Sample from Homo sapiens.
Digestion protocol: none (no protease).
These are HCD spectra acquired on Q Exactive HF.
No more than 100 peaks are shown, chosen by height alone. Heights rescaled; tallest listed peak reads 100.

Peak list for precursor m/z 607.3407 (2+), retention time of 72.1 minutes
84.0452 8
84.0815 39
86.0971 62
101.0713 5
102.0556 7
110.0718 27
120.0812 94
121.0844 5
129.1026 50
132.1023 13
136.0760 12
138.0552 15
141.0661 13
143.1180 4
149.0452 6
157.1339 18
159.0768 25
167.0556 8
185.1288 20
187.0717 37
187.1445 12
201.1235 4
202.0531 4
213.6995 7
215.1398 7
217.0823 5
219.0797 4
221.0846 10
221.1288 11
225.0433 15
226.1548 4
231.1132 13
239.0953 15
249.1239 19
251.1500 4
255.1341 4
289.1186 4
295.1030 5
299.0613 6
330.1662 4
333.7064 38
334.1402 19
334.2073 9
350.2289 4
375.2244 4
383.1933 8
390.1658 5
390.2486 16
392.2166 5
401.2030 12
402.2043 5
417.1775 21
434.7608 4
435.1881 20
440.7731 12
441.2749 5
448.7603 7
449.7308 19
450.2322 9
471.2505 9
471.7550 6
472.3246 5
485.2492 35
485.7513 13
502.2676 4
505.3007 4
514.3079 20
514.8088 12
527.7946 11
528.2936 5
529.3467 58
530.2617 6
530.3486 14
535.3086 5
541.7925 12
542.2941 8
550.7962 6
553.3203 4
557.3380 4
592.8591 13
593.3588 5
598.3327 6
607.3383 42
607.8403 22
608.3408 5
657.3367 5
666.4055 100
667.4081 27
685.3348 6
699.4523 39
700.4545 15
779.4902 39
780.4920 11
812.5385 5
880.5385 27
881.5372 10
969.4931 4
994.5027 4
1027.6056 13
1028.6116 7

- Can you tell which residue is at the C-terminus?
  Leucine or isoleucine [L/I].

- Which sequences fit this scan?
  GEFTLHGRAIL
Est. probability: 0.99
Close rivals: n/a

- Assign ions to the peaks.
  84.0452,immonium E-H2O
86.0971,immonium L/I
102.0556,immonium E
110.0718,immonium H
120.0812,immonium F
121.0844,immonium F iso1
132.1023,y1
157.1339,int AI-CO
159.0768,a2
185.1288,int AI
187.0717,b2
187.1445,int TL-CO
215.1398,int TL
221.1288,int FT-CO
231.1132,int FT-H2O
249.1239,int FT
251.1500,int LH
333.7064,y6²⁺
334.1402,b3
334.2073,y6²⁺ iso1
390.2486,y7²⁺
417.1775,b4-H2O
435.1881,b4
440.7731,y8²⁺
441.2749,y8²⁺ iso1
449.7308,b8²⁺
450.2322,b8²⁺ iso1
472.3246,y4
485.2492,b9²⁺
485.7513,b9²⁺ iso1
505.3007,y9-H2O²⁺
514.3079,y9²⁺
514.8088,y9²⁺ iso1
529.3467,y5
530.2617,b5-H2O
530.3486,y5 iso1
541.7925,b10²⁺
542.2941,b10²⁺ iso1
598.3327,parent-H2O²⁺
607.3383,parent²⁺
607.8403,parent²⁺ iso1
608.3408,parent²⁺ iso2
657.3367,a6
666.4055,y6
667.4081,y6 iso1
685.3348,b6
779.4902,y7
780.4920,y7 iso1
880.5385,y8
881.5372,y8 iso1
969.4931,b9
1027.6056,y9
1028.6116,y9 iso1

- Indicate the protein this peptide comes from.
  Non-structural maintenance of chromosomes element 1 homolog (NSMCE1, Q8WV22), residues 164 to 174.

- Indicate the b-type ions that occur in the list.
  b2, b3, b4, b6, b8, b9 and b10.

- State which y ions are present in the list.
  y1, y4, y5, y6, y7, y8 and y9.